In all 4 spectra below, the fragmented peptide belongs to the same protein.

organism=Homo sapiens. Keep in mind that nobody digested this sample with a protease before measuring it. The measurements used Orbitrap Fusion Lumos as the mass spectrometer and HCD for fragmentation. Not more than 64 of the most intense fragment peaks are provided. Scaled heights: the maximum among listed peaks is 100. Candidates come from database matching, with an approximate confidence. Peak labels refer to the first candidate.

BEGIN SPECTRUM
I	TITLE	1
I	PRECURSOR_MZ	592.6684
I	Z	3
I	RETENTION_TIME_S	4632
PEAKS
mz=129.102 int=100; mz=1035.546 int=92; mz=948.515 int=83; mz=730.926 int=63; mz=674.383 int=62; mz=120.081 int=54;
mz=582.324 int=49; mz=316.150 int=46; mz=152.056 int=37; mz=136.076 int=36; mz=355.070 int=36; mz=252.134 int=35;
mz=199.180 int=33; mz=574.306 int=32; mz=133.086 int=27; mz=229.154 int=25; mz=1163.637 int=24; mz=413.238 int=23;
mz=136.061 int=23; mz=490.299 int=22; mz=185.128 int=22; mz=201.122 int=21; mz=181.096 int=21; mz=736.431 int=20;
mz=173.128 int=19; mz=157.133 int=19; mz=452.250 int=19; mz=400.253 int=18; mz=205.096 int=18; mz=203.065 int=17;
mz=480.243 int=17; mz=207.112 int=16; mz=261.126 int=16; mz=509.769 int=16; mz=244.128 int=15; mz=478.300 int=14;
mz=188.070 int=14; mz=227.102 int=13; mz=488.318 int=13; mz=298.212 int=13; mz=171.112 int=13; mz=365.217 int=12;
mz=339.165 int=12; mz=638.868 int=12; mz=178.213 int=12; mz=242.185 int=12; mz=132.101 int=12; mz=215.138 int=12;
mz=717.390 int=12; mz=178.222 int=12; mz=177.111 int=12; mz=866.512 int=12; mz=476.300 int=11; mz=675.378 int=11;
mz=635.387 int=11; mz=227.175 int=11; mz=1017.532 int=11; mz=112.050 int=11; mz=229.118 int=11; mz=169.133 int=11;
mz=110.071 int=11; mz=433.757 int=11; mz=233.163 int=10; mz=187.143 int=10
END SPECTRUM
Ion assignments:
120.081	immonium F
132.101	y1+
203.065	b2+
215.138	y2-H2O+
298.212	internal IIA
316.150	b3+
400.253	internal AIKS
413.238	internal DIIA
488.318	y4+
509.769	y9-NH3++
582.324	y10++
635.387	y5+
638.868	y11++
674.383	y12++
730.926	y13++
736.431	y6+
948.515	y8+
1017.532	y9-H2O+
1035.546	y9+
1163.637	y10+
Ranking:
#1 SDIIAIKSPDTFVRTI (99%)

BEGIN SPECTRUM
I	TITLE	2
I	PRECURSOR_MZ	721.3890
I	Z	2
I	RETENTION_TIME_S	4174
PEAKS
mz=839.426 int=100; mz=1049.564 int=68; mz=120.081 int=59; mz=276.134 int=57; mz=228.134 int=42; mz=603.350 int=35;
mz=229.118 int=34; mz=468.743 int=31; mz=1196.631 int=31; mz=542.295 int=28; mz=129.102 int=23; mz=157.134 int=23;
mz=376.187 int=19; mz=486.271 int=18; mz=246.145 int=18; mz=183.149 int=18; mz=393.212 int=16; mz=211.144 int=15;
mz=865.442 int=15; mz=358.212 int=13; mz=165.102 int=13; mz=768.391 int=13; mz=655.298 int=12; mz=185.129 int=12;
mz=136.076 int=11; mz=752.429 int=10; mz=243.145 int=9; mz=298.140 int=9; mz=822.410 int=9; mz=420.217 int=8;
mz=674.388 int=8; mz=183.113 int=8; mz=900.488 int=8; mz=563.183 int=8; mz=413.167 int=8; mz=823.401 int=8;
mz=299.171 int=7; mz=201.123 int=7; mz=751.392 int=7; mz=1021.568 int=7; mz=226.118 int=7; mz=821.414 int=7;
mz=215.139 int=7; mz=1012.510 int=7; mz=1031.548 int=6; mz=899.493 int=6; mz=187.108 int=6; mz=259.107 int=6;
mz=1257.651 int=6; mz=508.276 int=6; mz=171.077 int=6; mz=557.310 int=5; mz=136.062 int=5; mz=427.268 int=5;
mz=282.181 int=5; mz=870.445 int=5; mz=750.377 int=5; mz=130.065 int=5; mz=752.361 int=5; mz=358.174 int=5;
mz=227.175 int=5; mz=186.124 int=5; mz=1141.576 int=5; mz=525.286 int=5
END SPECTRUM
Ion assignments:
120.081	immonium F
157.134	a2+
183.149	internal PI-CO
185.129	b2+
211.144	internal PI
228.134	y2-H2O+
229.118	y2-NH3+
243.145	internal NK
246.145	y2+
276.134	internal FQ
282.181	internal API
298.140	internal PEA
299.171	b3+
358.174	internal NKD
358.212	internal PIF
376.187	y3-NH3+
393.212	y3+
413.167	internal DPEA
420.217	b8++
427.268	b4+
468.743	b9++
486.271	internal PIFQ
508.276	internal PEAPI
525.286	b10++
542.295	b5+
603.350	y5+
674.388	y6+
750.377	b7-H2O+
768.391	b7+
821.414	b8-H2O+
839.426	b8+
900.488	y8+
1021.568	a10+
1031.548	b10-H2O+
1049.564	b10+
1196.631	b11+
1257.651	y11+
Ranking:
#1 AINKDPEAPIFQV (99%)

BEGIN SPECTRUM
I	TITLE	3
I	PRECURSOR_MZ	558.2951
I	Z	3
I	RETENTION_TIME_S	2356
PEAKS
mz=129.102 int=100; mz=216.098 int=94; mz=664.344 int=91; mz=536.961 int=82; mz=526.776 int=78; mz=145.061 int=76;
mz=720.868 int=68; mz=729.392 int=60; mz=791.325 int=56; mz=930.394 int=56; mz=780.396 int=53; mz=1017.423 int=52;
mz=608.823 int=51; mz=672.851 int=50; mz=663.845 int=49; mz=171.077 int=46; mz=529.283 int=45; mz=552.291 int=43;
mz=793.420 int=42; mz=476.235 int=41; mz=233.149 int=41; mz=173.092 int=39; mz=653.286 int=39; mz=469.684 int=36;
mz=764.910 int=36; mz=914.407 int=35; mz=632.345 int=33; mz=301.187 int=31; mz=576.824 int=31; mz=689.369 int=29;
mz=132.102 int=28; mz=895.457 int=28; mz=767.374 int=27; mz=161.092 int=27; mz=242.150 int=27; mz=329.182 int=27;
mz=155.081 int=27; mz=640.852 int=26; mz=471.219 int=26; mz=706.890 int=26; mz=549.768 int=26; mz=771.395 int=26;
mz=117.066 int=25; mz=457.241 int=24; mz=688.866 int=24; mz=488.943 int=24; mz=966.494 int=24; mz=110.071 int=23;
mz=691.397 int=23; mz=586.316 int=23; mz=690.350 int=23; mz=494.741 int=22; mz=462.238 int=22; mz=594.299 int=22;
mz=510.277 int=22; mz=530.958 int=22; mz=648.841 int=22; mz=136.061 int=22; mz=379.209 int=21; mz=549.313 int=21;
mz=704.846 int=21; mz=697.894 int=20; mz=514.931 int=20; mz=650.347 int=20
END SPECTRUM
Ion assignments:
110.071	immonium H
117.066	a2+
132.102	y1+
145.061	b2+
216.098	b3+
233.149	y2+
242.150	internal IQ
301.187	a4+
329.182	b4+
379.209	internal IQH
457.241	b5+
510.277	y14+++
529.283	y15+++
536.961	parent-CH4SO+++
552.291	parent-H2O+++
576.824	y11-CH4SO++
594.299	b6+
608.823	y11++
640.852	y12-CH4SO++
663.845	y12-H2O++
664.344	y12-NH3++
672.851	y12++
689.369	b7-H2O+
690.350	b7-NH3+
691.397	y6+
720.868	b14++
729.392	y13++
764.910	y14++
771.395	b15++
793.420	y15++
895.457	y8+
966.494	y9+
Ranking:
#1 SGAIQHLAGM[Oxidation]KDSKTI (99%)

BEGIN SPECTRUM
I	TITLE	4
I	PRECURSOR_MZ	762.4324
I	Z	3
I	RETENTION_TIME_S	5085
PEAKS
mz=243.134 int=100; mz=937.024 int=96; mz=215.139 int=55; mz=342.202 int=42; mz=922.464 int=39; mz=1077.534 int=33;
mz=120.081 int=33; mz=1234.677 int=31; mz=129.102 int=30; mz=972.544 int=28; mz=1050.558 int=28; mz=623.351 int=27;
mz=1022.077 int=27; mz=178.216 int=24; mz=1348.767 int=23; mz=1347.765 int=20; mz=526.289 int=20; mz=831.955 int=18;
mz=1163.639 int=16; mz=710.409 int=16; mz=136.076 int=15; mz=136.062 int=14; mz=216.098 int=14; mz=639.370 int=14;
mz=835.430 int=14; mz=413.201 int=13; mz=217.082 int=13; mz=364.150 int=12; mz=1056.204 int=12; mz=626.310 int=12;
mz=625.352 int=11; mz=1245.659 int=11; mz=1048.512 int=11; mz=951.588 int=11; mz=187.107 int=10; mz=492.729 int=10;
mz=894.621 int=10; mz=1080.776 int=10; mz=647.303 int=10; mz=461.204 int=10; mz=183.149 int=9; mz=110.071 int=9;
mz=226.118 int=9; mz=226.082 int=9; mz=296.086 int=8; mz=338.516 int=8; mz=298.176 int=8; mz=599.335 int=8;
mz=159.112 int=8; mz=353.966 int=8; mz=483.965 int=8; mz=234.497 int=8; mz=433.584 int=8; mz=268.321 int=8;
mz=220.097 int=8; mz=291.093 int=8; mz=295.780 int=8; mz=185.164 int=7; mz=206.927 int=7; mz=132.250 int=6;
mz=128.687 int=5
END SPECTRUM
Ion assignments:
120.081	immonium F
215.139	a2+
217.082	internal DT
243.134	b2+
298.176	internal PIS
342.202	b3+
364.150	internal DTF
413.201	internal PISD
461.204	internal PDTF
526.289	internal PISDI
623.351	y5+
639.370	internal PISDII
710.409	b7+
835.430	y7+
922.464	y8+
937.024	y17++
972.544	y18++
1022.077	y19++
1050.558	y9+
1163.639	y10+
1234.677	y11+
1347.765	y12+
1348.767	y12+ iso1
Ranking:
#1 LEVAPISDIIAIKSPDTFVRT (99%)

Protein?
Electron transfer flavoprotein subunit alpha, mitochondrial (ETFA, P13804).

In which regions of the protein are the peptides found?
LEVAPISDIIAIKSPDTFVRT (127-147), SDIIAIKSPDTFVRTI (133-148), SGAIQHLAGMKDSKTI (281-296), AINKDPEAPIFQV (298-310).

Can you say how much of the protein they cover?
15% of the protein: 51 of 333 residues.